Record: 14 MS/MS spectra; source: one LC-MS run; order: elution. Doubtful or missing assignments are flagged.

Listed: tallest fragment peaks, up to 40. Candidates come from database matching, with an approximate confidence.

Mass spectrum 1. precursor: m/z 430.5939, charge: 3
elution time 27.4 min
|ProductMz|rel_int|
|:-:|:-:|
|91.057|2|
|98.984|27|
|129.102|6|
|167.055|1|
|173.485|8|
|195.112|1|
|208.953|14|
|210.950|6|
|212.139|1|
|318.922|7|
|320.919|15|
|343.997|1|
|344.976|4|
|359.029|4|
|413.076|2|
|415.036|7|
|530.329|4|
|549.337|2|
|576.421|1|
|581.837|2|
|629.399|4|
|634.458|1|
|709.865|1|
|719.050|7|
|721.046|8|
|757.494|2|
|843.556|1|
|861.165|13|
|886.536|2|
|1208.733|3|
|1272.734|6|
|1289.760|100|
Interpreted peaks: parent+ = 1289.760, y5+ = 629.399, y4+ = 530.329, y6+ = 757.494, y7+ = 886.536, b2-CH4SO+ = 212.139
Top hit: KM[Oxidation]KEKVERIL
Confidence: very likely
Could also be: none
Monoisotopic mass: 1288.7537 Da
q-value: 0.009
From protein: T-complex protein 1 subunit beta (CCT2, P78371)
Species: Homo sapiens

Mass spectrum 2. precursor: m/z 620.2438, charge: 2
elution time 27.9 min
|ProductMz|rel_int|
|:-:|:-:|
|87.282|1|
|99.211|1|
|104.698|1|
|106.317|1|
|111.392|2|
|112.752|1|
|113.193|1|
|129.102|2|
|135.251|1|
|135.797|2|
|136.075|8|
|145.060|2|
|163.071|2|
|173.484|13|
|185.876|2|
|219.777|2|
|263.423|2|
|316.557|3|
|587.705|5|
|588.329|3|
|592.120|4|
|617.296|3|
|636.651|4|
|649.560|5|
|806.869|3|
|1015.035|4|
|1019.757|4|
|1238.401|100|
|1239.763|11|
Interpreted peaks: nothing assigned
Top hit: no reliable match

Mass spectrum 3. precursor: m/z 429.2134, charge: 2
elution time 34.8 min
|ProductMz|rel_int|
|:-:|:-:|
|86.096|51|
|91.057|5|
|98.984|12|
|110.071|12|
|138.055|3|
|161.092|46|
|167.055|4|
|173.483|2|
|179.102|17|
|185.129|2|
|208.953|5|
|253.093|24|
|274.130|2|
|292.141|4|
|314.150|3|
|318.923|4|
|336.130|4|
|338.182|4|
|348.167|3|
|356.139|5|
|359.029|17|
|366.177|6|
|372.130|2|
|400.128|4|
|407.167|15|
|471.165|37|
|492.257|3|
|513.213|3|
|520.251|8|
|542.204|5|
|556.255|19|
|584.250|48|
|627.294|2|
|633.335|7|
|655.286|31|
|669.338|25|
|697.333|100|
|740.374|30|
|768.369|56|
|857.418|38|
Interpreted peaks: b6+ = 697.333, b7+ = 768.369, imm(L/I) = 86.096, b5+ = 584.250, y2+ = 161.092, parent+ = 857.418, b4+ = 471.165, a7+ = 740.374, a6+ = 669.338, int. HD = 253.093, a5+ = 556.255, b4-CH4SO+ = 407.167, imm(H) = 110.071, b5-CH4SO+ = 520.251, b6-CH4SO+ = 633.335, int. HDI = 366.177, b3+ = 356.139, int. M[Oxidation]HD = 400.128, b3-CH4SO+ = 292.141, int. M[Oxidation]HDI = 513.213, int. IA = 185.129
Top hit: AM[Oxidation]HDIIAA
Confidence: very likely
Could also be: none
Monoisotopic mass: 856.4113 Da
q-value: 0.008
From protein: DNA-dependent protein kinase catalytic subunit (PRKDC, P78527)
Species: Homo sapiens

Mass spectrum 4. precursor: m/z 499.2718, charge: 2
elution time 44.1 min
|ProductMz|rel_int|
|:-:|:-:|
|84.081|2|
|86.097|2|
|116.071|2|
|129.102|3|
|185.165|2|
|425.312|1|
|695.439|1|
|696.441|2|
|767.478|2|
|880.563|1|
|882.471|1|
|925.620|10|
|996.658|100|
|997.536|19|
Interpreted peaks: parent+ = 997.536, imm(K-NH3) = 84.081, y1+ = 116.071, imm(L/I) = 86.097, b7+ = 882.471
Top hit: KLFDYSKP
Confidence: long shot
Could also be: none

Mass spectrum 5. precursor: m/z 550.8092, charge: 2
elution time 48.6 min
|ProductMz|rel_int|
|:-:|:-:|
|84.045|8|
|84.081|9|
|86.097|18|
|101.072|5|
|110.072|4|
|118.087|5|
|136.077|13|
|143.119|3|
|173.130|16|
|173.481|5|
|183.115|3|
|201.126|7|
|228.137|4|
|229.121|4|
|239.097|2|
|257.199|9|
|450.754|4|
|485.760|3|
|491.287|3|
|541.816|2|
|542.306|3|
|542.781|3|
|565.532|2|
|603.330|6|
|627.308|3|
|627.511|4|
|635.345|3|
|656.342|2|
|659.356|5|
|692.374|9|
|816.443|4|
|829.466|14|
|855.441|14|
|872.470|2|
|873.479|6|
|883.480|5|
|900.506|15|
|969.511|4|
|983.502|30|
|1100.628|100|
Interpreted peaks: imm(L/I) = 86.097, a2+ = 173.130, y8+ = 900.506, y7+ = 829.466, imm(E-H2O) = 84.045, b2+ = 201.126, imm(Q) = 101.072, y5+ = 659.356, y8-NH3+ = 883.480, y8++ = 450.754, y2-H2O+ = 228.137, y2-NH3+ = 229.121, b9+ = 969.511, b2-H2O+ = 183.115, parent-NH3++ = 542.306, parent-H2O++ = 541.816
Top hit: SLAGIQRENL
Confidence: very likely
Could also be: none
Monoisotopic mass: 1099.5986 Da
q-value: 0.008
From protein: PAN2-PAN3 deadenylation complex subunit PAN3 (PAN3, Q58A45)
Species: Homo sapiens

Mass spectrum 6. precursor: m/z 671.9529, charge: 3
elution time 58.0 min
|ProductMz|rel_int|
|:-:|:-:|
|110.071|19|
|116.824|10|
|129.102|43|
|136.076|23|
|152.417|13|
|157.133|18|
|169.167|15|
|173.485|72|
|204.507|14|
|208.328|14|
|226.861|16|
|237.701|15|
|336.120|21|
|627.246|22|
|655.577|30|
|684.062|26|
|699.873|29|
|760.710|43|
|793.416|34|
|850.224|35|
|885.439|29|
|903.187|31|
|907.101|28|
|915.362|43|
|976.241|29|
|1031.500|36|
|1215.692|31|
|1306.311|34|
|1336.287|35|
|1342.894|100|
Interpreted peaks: nothing assigned
Top hit: unknown

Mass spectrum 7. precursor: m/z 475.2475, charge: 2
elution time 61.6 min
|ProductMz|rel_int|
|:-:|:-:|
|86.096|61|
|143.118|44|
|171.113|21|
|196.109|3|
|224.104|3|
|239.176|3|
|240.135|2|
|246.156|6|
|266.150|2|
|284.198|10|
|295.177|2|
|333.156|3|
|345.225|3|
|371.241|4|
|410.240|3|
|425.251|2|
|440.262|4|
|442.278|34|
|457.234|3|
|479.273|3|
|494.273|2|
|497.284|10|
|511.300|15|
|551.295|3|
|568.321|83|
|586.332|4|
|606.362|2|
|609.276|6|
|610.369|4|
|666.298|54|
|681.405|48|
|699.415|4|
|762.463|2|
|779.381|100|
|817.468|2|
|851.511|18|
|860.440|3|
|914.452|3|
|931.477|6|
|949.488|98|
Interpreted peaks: y7+ = 779.381, parent+ = 949.488, imm(L/I) = 86.096, y6+ = 666.298, a2+ = 143.118, b2+ = 171.113, b3+ = 284.198, y5+ = 609.276
Top hit: GLIGM[Oxidation]NCIL
Confidence: toss-up
Could also be: none

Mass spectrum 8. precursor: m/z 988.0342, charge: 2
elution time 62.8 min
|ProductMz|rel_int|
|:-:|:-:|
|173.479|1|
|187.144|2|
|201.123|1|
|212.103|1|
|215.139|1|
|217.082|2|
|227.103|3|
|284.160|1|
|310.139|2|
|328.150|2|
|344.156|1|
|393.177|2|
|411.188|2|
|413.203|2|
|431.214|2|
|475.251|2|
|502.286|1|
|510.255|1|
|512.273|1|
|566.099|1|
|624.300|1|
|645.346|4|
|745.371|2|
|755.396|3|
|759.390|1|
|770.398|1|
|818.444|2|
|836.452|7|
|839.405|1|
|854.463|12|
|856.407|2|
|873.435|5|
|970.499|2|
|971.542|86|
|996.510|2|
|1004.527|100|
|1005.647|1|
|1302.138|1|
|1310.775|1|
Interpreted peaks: nothing assigned
Top hit: unassigned

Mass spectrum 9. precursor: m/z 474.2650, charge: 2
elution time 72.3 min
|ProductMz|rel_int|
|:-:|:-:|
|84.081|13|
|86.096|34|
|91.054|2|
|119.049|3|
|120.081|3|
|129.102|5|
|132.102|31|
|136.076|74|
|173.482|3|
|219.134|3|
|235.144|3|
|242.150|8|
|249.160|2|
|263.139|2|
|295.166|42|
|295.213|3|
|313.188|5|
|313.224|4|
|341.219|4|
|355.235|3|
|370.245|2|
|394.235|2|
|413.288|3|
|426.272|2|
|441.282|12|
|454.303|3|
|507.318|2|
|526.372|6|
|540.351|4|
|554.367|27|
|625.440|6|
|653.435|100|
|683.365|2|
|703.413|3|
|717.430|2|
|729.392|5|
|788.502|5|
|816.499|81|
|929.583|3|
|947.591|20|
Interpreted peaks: imm(L/I) = 86.096, y1+ = 132.102, imm(K-NH3) = 84.081, b6+ = 729.392, y2+ = 219.134, imm(F) = 120.081, b3+ = 370.245
Top hit: KLQDPFSL
Confidence: long shot
Could also be: none

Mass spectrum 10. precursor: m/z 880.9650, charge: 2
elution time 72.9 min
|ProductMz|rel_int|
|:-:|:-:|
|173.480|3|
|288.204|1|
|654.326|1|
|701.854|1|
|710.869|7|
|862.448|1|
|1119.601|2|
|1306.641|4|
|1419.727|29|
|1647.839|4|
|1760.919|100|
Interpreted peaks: nothing assigned
Top hit: unassigned

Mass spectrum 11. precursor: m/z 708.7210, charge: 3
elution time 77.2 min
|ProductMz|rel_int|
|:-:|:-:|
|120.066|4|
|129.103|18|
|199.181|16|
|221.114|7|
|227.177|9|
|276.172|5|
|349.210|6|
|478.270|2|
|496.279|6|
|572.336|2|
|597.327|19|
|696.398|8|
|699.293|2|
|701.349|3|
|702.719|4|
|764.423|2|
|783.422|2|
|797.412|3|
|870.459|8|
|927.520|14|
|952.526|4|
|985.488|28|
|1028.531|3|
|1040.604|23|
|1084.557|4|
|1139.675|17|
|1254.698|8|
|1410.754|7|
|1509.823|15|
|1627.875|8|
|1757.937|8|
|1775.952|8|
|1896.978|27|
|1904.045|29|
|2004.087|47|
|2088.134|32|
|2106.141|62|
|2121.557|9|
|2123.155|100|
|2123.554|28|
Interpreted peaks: b17+ = 1904.045, y9+ = 985.488, b9+ = 1040.604, y5+ = 597.327, b10+ = 1139.675, a2+ = 199.181, b14-H2O+ = 1509.823, b8+ = 927.520, b2+ = 227.177, b11+ = 1254.698, b16+ = 1775.952, b16-H2O+ = 1757.937, y6+ = 696.398, y8+ = 870.459, b13-H2O+ = 1410.754, y2+ = 221.114, y4+ = 496.279, y3+ = 349.210, int. FK = 276.172, b17++ = 952.526, y1+ = 120.066, parent-H2O+++ = 702.719, y10+ = 1084.557, y7+ = 783.422, y4-H2O+ = 478.270, b14++ = 764.423
Top hit: LLIDKTENLVDSSVTFKTT
Confidence: near certain
Could also be: none
Monoisotopic mass: 2123.1362 Da
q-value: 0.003
From protein: Vesicle-associated membrane protein 7 (VAMP7, P51809)
Species: Homo sapiens

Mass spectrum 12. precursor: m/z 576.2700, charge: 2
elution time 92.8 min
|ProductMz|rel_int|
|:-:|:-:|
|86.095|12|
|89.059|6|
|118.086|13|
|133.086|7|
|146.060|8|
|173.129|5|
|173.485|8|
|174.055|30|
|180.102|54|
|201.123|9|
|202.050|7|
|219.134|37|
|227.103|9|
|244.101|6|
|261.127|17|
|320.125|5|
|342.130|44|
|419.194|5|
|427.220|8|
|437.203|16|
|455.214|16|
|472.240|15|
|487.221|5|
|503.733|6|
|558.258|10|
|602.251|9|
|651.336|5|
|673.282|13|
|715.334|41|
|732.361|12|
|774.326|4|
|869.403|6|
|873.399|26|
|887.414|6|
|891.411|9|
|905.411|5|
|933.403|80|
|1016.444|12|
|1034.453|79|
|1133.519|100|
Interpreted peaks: nothing assigned
Top hit: no reliable match

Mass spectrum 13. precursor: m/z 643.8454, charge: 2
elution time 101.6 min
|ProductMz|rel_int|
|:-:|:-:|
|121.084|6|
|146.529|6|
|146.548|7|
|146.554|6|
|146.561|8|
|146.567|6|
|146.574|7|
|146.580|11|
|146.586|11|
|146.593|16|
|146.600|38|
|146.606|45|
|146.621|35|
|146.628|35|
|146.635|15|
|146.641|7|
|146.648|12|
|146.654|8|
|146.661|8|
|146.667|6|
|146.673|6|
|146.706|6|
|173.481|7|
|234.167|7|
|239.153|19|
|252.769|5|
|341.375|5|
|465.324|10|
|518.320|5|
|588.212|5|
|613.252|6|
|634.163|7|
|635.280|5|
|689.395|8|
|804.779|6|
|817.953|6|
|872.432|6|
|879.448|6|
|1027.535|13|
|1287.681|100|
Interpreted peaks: nothing assigned
Top hit: not identified

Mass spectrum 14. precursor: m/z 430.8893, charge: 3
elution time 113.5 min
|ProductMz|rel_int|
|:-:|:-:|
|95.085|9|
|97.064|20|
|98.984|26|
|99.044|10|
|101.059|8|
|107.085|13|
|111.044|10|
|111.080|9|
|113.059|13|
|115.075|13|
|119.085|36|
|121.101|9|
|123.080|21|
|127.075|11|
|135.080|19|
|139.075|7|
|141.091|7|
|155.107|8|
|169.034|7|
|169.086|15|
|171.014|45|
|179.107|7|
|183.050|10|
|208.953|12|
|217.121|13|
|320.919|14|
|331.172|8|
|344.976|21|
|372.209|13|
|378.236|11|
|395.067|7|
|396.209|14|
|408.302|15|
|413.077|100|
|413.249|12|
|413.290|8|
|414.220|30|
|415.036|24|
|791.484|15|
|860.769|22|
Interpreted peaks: nothing assigned
Top hit: no peptide assigned

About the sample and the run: Source organism: Homo sapiens. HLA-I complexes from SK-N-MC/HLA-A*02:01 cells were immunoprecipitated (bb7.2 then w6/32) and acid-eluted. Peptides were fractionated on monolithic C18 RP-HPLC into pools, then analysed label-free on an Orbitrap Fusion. Sample details: run type: fraction series; strain: SK-N-MC expressing HLA-A*02:01; material: cells; health: Ewing sarcoma; treatment: untreated; extract: HLA class I peptides (bb7.2 immunoprecipitation); fraction: 7. The peptides were measured without protease digestion. These spectra were measured on Orbitrap Fusion.